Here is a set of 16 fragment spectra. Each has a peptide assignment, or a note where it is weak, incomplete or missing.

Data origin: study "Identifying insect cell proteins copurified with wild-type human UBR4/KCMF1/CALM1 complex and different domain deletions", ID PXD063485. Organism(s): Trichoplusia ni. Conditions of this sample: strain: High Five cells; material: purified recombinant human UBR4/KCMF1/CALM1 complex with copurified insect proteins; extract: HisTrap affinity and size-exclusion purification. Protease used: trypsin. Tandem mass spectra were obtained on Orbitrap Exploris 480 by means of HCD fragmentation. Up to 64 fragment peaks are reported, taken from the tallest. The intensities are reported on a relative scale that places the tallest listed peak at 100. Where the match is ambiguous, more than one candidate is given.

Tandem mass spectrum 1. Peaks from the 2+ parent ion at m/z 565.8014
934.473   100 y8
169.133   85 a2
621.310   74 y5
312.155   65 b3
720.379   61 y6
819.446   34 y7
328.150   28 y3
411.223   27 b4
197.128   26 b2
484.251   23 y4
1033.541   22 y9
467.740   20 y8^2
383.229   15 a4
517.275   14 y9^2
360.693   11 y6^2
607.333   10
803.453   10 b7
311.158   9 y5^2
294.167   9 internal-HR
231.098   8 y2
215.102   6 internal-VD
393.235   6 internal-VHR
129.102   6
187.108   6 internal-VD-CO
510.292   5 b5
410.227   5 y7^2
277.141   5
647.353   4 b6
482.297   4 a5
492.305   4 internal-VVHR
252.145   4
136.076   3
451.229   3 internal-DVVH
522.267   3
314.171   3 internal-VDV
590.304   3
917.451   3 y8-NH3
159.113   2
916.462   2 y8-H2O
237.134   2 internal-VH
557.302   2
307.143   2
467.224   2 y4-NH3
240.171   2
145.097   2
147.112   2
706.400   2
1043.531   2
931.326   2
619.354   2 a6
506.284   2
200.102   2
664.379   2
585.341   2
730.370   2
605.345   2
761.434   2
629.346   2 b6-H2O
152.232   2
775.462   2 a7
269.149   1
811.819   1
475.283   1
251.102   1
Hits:
  PVDVVHRPPD (prob. 99%)
Calculated mass: 1129.5880 Da
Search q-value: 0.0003
From protein: Uncharacterized protein LOC113496134 (LOC113496134, A0A7E5VRY9)
Taxon: Trichoplusia ni

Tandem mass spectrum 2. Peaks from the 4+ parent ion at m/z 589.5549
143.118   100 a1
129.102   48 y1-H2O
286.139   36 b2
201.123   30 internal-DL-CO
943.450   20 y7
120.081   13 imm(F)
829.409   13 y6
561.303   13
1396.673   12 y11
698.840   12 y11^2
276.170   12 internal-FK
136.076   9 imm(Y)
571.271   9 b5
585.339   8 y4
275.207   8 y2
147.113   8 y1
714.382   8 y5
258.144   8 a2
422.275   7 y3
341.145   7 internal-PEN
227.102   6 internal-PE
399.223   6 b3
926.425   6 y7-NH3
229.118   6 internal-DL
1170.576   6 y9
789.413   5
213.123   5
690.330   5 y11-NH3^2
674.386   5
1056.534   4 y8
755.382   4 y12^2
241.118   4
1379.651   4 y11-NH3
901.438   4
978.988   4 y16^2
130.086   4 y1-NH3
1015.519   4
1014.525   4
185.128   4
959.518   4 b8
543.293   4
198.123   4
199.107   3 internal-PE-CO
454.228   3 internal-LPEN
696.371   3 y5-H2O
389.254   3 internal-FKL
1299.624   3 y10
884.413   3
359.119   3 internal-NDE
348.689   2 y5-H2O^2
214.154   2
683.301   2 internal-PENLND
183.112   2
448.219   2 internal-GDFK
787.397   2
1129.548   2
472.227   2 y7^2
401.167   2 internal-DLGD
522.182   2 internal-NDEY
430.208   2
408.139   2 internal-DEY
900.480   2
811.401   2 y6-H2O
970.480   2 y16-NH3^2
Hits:
  (+57.02)-IDLGDFKLPENLNDEYFKK (prob. 65%)
  ID(+57.02)LGDFKLPENLNDEYFKK (prob. 5%)
The fragments leave the site open.

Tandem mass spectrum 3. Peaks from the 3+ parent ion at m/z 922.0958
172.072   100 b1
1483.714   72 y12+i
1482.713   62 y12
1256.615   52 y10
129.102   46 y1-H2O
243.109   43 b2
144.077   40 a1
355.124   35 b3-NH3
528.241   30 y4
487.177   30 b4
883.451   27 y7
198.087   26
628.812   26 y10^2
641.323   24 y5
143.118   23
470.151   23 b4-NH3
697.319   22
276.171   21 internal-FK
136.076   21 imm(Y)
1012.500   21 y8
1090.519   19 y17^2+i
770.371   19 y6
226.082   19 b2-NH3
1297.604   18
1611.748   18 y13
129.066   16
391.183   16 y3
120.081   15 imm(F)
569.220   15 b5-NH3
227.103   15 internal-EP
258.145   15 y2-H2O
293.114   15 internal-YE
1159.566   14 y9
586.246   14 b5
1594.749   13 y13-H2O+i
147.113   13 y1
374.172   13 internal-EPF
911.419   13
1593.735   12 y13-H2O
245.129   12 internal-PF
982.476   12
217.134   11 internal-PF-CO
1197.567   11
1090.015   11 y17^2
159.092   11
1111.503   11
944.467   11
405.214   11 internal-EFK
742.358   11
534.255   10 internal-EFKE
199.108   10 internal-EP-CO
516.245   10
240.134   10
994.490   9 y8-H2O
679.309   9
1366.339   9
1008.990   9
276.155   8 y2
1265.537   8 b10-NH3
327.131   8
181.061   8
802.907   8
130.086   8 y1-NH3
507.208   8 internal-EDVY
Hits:
  (+43.01)-QAEDVYEFKEPEPFELELHDEK (prob. 85%)
Calculated mass: 2763.2552 Da
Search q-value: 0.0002
From protein: AT-rich interactive domain-containing protein 4A isoform X2 (LOC113504862, A0A7E5WQX1)
Taxon: Trichoplusia ni

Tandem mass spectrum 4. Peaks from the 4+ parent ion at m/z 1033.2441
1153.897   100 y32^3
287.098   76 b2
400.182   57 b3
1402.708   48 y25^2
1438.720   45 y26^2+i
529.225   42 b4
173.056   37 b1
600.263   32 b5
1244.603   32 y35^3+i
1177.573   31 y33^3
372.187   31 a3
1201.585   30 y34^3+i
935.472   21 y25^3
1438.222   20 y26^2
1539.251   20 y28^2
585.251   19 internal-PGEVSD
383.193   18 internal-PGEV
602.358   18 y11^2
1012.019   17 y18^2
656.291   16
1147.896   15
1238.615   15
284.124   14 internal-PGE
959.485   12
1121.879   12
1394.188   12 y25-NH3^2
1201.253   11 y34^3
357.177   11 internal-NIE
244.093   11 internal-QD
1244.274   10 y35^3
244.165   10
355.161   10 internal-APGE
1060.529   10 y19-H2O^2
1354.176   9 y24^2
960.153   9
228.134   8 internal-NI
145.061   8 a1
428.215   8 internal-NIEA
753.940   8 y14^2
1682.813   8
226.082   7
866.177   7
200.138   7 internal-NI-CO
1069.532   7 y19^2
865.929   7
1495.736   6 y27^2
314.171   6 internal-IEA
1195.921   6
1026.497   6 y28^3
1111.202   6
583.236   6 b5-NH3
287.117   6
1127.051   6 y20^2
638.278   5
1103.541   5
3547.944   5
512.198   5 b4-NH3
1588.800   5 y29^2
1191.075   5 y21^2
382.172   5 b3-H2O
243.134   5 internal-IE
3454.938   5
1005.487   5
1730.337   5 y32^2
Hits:
  (+43.01)-ENIEAAPGEVSDAPPTKQDDEEEEGFVPVISHGRRPGK (prob. 40%)

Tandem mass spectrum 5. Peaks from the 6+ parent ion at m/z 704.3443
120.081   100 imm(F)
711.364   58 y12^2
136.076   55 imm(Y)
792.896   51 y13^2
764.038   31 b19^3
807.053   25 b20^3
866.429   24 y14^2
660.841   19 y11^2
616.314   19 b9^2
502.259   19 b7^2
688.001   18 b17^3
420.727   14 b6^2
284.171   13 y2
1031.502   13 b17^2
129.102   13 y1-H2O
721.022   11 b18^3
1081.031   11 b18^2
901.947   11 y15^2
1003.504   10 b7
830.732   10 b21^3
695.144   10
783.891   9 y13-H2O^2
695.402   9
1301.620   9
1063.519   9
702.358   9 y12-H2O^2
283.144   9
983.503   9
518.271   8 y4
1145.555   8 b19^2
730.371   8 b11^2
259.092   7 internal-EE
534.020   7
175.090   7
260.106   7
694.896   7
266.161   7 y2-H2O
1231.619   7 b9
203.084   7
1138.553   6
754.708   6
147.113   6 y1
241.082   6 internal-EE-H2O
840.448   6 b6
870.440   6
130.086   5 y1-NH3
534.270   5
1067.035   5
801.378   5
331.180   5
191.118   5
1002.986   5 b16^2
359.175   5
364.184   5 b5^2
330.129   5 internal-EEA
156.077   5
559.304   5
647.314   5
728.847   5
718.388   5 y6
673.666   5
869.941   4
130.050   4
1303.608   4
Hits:
  (+43.01)-YHQRVLYIDIDVHHGDGVEEAFYTTDRVMTVSFHK (prob. 80%)

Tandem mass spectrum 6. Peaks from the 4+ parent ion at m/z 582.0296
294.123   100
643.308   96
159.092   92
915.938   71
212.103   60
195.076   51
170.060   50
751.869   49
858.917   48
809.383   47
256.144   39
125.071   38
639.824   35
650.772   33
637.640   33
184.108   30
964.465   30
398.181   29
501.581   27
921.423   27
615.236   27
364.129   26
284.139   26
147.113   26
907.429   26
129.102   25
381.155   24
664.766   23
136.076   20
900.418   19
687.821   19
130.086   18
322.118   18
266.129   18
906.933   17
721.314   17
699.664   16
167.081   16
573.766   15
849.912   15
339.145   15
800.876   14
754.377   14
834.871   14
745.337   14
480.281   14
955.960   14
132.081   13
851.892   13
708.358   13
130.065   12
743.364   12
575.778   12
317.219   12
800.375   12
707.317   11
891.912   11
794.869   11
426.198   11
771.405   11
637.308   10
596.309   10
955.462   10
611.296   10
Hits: no reliable match

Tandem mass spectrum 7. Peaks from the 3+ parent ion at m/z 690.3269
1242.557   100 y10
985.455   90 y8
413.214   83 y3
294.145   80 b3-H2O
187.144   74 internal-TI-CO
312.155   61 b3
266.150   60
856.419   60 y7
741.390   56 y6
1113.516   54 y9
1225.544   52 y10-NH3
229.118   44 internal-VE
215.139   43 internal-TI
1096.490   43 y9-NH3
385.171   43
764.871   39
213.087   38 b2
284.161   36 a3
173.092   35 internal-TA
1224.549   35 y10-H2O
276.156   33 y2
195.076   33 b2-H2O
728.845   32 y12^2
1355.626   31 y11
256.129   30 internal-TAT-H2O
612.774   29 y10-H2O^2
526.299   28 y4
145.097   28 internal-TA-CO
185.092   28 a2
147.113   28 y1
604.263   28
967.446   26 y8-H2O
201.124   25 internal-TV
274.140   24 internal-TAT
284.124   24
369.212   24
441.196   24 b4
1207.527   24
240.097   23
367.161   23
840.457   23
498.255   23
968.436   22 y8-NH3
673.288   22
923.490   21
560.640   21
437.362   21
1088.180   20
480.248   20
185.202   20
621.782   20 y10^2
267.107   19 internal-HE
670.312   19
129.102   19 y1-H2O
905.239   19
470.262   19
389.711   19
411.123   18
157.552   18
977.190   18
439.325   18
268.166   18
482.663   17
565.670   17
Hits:
  (-18.01)-ETVETATIEQEDSQLHEK (prob. 75%)

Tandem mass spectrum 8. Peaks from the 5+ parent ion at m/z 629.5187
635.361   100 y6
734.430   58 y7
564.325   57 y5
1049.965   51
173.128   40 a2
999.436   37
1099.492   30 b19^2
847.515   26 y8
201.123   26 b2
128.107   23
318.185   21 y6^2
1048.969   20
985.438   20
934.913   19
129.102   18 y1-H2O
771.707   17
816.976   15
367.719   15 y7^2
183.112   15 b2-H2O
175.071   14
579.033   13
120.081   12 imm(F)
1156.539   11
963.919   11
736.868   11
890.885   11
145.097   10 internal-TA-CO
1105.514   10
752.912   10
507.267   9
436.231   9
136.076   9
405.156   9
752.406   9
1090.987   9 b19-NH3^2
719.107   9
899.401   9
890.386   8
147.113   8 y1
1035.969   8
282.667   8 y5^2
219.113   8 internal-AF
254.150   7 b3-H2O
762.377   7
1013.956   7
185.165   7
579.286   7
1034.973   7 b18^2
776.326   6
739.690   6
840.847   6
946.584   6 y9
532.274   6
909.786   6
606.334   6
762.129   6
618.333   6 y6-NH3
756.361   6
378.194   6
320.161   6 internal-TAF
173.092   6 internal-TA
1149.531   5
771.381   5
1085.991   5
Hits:
  VTAFVPRDGC(+57.02)LN(+0.98)HIEENDEVLVAGFGRK (prob. 50%)
  VTAFVPRDGC(+57.02)LNHIEEN(+0.98)DEVLVAGFGRK (prob. 30%)
The fragments leave the site open.

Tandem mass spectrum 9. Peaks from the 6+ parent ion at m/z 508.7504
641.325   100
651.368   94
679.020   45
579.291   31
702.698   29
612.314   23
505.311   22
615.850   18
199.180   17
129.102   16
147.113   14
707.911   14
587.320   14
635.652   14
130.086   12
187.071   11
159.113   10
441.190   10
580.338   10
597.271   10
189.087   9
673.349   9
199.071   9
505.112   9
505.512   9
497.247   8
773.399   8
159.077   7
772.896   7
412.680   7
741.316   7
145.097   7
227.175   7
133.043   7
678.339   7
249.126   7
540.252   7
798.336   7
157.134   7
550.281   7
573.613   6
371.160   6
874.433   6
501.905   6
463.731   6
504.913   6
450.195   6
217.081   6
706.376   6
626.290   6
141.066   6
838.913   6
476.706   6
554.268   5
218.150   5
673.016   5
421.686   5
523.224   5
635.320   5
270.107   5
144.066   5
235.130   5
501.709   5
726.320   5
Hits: none found

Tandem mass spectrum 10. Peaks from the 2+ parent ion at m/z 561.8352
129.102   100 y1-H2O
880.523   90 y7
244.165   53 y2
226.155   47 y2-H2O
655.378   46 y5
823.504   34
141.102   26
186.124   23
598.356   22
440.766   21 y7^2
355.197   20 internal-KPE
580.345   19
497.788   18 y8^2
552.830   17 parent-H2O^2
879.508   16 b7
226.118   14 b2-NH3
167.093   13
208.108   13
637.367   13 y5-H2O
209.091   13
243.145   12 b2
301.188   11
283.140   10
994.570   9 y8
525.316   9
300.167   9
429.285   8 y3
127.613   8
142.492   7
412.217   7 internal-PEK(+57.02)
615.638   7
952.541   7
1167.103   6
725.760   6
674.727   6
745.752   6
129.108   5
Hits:
  KNPKPEK(+57.02)PK (prob. 60%)
  KNPK(+57.02)PEKPK (prob. 10%)
The fragments leave the site open.

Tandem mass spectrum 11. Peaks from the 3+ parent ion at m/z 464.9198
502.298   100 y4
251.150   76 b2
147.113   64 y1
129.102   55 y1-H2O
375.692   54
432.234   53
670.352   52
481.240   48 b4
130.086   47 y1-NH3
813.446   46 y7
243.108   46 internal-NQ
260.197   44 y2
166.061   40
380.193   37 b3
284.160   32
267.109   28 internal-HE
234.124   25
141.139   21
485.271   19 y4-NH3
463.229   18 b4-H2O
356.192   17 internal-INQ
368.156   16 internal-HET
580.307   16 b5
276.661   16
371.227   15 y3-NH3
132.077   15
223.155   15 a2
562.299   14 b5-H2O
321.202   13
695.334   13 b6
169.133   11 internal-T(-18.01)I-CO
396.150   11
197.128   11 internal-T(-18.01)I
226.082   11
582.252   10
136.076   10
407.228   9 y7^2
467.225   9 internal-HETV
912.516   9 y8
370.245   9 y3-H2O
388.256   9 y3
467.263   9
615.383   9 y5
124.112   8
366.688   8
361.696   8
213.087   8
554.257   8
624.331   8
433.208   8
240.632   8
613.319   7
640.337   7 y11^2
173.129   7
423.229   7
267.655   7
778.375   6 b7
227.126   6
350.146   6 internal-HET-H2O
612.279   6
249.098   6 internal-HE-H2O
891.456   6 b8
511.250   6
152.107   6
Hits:
  IHETVDT(-18.01)INQLK (prob. 85%)
Calculated mass: 1391.7409 Da
From protein: Brahma-associated protein of 60 kDa isoform X1 (LOC113508807, A0A7E5X4V9)
Taxon: Trichoplusia ni

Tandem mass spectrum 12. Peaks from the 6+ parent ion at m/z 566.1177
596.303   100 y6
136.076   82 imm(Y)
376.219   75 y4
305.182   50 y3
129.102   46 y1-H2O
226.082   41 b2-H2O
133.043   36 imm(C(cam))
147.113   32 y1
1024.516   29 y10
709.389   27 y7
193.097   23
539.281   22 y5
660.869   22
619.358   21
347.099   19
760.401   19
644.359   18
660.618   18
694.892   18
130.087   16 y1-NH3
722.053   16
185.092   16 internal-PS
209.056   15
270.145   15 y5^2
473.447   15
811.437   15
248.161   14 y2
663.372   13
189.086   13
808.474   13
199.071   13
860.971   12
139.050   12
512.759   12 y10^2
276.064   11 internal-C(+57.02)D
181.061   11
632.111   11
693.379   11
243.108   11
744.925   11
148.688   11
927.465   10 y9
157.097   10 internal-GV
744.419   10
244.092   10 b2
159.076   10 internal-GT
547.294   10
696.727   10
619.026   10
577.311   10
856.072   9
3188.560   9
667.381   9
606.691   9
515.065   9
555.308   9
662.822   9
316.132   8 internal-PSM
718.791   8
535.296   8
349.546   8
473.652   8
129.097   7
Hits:
  ENC(+57.02)DTMDAAVRIAERIGVHVKPSMLGYAGTK isolated at M+2 (prob. 85%)
Calculated mass: 3388.6690 Da
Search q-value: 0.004
From protein: Pseudouridylate synthase 7 homolog (LOC113495350, A0A7E5VNC8)
Taxon: Trichoplusia ni

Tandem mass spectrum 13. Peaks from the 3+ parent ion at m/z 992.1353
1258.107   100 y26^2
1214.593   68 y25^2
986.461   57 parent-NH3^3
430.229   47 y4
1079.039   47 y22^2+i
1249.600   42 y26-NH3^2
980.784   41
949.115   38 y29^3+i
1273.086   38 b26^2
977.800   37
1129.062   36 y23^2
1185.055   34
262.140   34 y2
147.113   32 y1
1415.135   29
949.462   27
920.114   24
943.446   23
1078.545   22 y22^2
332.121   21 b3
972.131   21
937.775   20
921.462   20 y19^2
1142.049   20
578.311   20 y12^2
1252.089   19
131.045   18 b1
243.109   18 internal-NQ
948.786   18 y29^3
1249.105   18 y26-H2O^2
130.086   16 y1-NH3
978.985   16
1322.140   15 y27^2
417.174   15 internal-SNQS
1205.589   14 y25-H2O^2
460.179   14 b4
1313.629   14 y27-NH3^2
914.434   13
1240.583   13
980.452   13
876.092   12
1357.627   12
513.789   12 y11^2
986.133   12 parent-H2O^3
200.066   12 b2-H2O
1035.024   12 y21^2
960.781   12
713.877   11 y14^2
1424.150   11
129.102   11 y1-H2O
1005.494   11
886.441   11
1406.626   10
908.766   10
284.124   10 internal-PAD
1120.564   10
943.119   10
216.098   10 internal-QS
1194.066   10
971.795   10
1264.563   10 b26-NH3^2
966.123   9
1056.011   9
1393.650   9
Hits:
  (+43.01)-SSNQSGNTSLNASGAERDEARGAGLAPADK (prob. 35%)

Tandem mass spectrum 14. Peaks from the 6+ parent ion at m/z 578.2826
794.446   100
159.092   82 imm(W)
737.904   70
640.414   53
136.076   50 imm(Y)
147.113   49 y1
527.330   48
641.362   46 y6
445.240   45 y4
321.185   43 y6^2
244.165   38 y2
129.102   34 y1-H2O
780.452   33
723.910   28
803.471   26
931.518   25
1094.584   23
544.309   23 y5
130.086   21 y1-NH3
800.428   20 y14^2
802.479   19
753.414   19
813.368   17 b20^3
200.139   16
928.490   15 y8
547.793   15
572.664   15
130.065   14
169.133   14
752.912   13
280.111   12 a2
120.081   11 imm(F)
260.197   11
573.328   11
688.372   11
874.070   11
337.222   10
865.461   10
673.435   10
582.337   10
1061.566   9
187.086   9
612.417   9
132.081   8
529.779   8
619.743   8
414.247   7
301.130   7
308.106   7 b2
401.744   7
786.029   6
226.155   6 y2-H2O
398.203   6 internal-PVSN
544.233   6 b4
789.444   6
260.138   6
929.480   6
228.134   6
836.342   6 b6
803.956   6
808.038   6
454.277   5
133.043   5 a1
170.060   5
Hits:
  C(+57.02)FVHYETEDQAVETRH(+57.02)ALHGVTWPVSNPK (prob. 10%)
  C(+57.02)FVHYETEDQAVETRHALH(+57.02)GVTWPVSNPK (prob. 10%)
  C(+57.02)FVHYETE(+57.02)DQAVETRHALHGVTWPVSNPK (prob. 5%)
The fragments leave the site open.

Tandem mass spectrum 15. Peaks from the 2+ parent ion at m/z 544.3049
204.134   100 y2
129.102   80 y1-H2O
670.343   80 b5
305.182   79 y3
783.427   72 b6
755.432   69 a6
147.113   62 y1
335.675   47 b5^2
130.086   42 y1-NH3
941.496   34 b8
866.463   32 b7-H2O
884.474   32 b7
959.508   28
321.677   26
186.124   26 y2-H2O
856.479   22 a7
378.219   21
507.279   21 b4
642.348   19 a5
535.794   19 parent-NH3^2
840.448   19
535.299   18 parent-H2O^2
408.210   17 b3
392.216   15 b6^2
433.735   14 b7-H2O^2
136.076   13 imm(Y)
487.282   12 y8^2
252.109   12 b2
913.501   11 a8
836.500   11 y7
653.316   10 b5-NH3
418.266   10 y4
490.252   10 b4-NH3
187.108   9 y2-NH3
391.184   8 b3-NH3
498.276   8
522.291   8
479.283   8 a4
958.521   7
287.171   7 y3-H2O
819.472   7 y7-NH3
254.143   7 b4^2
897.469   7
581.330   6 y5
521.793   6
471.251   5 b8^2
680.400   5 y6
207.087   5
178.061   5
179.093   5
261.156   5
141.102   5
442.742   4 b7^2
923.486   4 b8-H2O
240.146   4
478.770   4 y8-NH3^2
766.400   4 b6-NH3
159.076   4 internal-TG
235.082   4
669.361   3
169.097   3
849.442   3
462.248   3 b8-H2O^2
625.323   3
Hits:
  (+57.02)-GHRVYITGK (prob. 90%)
Calculated mass: 1086.5934 Da
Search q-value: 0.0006
From protein: Single-stranded DNA-binding protein, mitochondrial (LOC113508427, A0A7E5X262)
Taxon: Trichoplusia ni

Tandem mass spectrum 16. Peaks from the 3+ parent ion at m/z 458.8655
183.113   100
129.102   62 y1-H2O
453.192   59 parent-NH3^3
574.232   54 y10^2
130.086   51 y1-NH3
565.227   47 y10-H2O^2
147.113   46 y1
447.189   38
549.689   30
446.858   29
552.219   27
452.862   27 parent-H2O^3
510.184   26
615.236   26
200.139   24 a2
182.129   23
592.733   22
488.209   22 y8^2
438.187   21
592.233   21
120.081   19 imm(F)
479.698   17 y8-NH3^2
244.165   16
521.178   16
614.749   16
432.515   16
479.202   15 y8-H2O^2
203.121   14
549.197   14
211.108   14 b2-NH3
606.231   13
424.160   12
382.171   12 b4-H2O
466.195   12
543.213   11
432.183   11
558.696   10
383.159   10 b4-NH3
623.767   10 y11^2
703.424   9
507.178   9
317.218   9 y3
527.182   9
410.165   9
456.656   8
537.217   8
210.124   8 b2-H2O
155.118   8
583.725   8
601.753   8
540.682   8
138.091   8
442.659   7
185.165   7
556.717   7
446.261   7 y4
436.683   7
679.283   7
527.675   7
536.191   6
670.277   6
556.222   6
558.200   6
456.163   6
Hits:
  QVGDNFTEEGLK and a calcium ion in place of two protons (+37.947 Da), position not fixed by the fragments (prob. 90%)
From protein: Citrate synthase (LOC113496076, A0A7E5VS57)
Taxon: Trichoplusia ni